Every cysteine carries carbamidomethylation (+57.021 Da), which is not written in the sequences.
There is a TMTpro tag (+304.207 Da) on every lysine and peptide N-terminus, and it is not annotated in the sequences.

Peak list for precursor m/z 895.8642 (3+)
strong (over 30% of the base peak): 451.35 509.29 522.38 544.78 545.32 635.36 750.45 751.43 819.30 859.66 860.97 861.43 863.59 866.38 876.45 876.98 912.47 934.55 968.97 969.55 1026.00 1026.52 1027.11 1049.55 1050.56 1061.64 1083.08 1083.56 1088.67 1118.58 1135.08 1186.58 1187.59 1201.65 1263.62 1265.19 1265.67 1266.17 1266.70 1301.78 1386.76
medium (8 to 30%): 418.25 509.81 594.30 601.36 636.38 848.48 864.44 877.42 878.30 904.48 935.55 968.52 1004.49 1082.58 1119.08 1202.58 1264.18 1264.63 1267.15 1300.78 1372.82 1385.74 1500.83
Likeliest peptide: ITLGTNIALVAQHDAIDLAK [0.99]
Mods: only the fixed ones; Precursor mass error: -0.5 ppm; Intensity explained: 52%; Protein's organism: Streptomyces formicae; Precursor neutral mass: 2684.571 Da; Order taken from the database: T2-N6, I7-A8, A11-Q12
Fragment annotation: y1 at 451.35; y2 at 522.38; y3 at 635.36; y4 at 750.45; y5 at 863.59; y6 at 934.55; y7 at 1049.55; y8 at 1186.58; y10 at 1385.74; y19^2 at 1135.08; b1 at 418.25; b6 at 904.48; b8 at 1088.67; b9 at 1201.65; b9^2 at 601.36; b10 at 1300.78; b13^2 at 819.30; b14^2 at 876.98; b15^2 at 912.47; b16^2 at 968.97; b17^2 at 1026.52; b18^2 at 1083.08; b19^2 at 1118.58; y3 isotope at 636.38; y4 isotope at 751.43; y5 isotope at 864.44; y6 isotope at 935.55; y7 isotope at 1050.56; y8 isotope at 1187.59; b9 isotope at 1202.58

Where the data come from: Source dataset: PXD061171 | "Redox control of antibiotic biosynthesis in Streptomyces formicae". Sample: Streptomyces formicae. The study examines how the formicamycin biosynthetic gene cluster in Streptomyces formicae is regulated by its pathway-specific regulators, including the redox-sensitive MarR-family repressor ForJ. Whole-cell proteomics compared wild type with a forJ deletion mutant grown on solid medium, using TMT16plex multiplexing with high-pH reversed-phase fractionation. Sample details: material: whole-cell biomass; medium: SFM agar; time: 5 days growth. Digestion of the proteins employed trypsin. Which instrument and fragmentation? Orbitrap Eclipse and CID. The fragment scans are low resolution (about ±0.5 m/z).